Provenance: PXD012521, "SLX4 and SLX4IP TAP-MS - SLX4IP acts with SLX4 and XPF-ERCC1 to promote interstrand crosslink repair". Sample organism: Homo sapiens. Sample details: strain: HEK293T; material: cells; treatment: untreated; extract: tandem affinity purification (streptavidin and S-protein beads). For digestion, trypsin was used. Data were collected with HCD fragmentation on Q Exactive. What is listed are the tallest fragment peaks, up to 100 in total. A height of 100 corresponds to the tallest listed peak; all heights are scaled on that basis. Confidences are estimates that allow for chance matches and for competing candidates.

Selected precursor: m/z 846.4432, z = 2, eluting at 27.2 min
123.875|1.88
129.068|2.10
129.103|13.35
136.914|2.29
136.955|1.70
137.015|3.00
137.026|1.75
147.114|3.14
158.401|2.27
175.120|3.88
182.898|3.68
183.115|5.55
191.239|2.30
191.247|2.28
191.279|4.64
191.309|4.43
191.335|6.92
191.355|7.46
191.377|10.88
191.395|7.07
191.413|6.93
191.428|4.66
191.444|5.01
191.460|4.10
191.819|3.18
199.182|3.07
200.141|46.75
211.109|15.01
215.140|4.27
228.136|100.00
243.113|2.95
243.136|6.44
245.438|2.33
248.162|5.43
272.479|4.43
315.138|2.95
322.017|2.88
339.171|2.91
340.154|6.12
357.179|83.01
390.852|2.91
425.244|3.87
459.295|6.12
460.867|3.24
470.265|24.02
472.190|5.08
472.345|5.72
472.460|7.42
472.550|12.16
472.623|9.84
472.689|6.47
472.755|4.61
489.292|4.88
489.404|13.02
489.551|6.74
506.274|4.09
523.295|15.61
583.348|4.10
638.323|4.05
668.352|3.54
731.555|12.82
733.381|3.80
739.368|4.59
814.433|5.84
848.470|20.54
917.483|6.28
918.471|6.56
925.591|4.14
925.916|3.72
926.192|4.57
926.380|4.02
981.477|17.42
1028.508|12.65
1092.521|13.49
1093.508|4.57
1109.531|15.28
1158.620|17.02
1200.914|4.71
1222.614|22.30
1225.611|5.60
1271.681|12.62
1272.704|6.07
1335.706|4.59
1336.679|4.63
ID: NLEILQNQTDM[Oxidation]KTK
Conf.: almost certain
Other contenders: none found
Modifications: oxidation on M11
Theoretical neutral mass: 1690.8560 Da
Observed mass: 1690.872 Da
Assignments: 147.114 y_1, 248.162 y_2, 523.295 y_4, 638.323 y_5, 739.368 y_6, 981.477 y_8, 1109.531 y_9, 1222.614 y_10, 1335.706 y_11, 668.352 y_11²⁺, 228.136 b_2, 357.179 b_3, 470.265 b_4, 583.348 b_5, 129.103 y_1-H2O, 459.295 y_4-CH4SO, 506.274 y_4-NH3, 1158.620 y_10-CH4SO, 211.109 b_2-NH3, 339.171 b_3-H2O, 340.154 b_3-NH3, 200.141 a_2, 215.140 internal LE-CO, 243.136 internal LE